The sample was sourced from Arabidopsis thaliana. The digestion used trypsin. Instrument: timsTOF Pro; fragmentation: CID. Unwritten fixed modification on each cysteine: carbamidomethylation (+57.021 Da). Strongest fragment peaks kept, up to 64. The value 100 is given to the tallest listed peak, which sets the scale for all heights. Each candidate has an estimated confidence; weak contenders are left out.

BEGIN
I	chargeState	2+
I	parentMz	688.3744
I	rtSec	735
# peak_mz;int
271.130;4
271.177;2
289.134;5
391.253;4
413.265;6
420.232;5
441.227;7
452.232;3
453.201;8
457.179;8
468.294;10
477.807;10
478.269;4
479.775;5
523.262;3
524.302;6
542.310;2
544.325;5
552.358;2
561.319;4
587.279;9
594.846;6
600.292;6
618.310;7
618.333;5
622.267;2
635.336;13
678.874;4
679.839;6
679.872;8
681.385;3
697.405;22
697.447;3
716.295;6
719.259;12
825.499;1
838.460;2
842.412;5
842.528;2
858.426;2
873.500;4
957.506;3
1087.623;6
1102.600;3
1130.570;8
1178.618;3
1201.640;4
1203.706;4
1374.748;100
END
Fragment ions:
697.405,y6+
679.872,precursor-NH3++
1087.623,y9+
544.325,y9++
289.134,b2+
1201.640,b10+
957.506,b8-NH3+
825.499,y7+
Best hit: CKYVKPTPVQR (confidence 0.90)
Mods: only the fixed ones
Theoretical neutral mass: 1374.7442 Da
Precursor error: -7.2 ppm
Backbone bonds with an ion: 4 of 10
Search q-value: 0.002